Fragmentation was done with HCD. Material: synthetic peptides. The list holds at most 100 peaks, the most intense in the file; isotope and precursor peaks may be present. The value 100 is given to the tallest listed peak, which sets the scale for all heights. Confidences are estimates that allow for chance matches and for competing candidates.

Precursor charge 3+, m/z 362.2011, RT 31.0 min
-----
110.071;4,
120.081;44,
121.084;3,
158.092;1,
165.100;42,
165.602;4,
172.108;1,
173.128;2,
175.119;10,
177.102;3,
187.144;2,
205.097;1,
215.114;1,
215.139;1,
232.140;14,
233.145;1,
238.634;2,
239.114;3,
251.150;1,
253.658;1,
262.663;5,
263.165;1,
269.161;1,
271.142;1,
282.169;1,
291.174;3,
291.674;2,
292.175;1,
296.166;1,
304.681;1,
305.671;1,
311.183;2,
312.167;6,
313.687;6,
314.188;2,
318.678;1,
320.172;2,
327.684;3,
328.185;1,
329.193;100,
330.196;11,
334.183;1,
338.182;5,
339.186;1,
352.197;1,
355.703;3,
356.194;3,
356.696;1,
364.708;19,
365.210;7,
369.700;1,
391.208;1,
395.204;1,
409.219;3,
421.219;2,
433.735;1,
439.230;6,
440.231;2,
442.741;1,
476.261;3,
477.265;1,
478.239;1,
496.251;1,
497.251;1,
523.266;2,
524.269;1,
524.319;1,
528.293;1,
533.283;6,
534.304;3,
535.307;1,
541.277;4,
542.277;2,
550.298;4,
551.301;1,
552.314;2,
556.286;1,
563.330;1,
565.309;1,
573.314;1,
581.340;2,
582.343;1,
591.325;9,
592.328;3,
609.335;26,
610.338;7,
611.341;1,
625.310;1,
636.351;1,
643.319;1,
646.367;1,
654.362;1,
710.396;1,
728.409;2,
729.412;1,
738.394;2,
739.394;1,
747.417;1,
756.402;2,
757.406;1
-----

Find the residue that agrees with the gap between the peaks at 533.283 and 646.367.
Measured gap 113.084 versus residue mass 113.084: a match to leucine or isoleucine (L/I).

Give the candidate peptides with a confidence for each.
SIHTLGFPGR
Assignment confidence: 0.99
Close rivals: none close

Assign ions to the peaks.
ion	m/z
Imm-H	110.071
Imm-F	120.081
Imm-F iso1	121.084
y1-NH3	158.092
y3 2+	165.100
y3 2+ iso1	165.602
a2	173.128
y1	175.119
internal-GF-CO	177.102
internal-TL-CO	187.144
internal-GF	205.097
y2-NH3	215.114
internal-TL	215.139
y2	232.140
y2 iso1	233.145
y4 2+	238.634
internal-HT	239.114
internal-IH	251.150
b6-H2O 2+	296.166
y3-H2O	311.183
y3-NH3	312.167
b3-H2O	320.172
y3	329.193
y3 iso1	330.196
b3	338.182
b3 iso1	339.186
internal-IHT	352.197
prec-H2O 3+	356.194
b7-H2O 2+	369.700
internal-HTLG	409.219
b4-H2O	421.219
y8-H2O 2+	433.735
b4	439.230
b4 iso1	440.231
y8 2+	442.741
y4	476.261
y4 iso1	477.265
a5	524.319
y5	533.283
b5-H2O	534.304
b5-H2O iso1	535.307
b5	552.314
a6	581.340
a6 iso1	582.343
b6-H2O	591.325
b6-H2O iso1	592.328
b6	609.335
b6 iso1	610.338
b6 iso2	611.341
y6	646.367
a7	728.409
a7 iso1	729.412
b7-H2O	738.394
b7-H2O iso1	739.394
y7	747.417
b7	756.402
b7 iso1	757.406